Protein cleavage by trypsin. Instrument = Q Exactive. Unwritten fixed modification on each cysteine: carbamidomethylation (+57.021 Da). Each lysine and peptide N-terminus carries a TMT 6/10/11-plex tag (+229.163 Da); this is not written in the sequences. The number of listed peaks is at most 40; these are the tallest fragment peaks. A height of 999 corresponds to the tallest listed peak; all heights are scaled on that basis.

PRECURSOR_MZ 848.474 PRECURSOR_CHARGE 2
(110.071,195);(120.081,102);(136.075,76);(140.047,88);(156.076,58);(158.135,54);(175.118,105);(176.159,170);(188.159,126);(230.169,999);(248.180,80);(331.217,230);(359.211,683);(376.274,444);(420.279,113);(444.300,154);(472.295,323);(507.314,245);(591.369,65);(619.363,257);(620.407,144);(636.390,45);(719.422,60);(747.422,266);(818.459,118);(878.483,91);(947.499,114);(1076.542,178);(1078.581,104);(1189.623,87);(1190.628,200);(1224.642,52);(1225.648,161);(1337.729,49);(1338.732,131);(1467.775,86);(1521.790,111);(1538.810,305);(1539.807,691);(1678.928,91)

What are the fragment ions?
- y1 +K, 376.274
- y2 +M, 507.314
- y5 +EEL, 878.483
- y8 +FQA, 1224.642
- y9 +L, 1337.729
- b1 +E, 359.211
- b2 +L, 472.295
- b3 +F, 619.363
- b4 +Q, 747.422
- b5 +A, 818.459
- b6 +E, 947.499
- b7 +E, 1076.542
- b8 +L, 1189.623
- a1, 331.217
- a2, 444.300
- a3, 591.369
- a4, 719.422
- imm. F, 120.081
- intact tag, 230.169

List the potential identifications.
ELFQAEELMK, 0.99

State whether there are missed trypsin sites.
Zero.

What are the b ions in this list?
b1, b2, b3, b4, b5, b6, b7 and b8.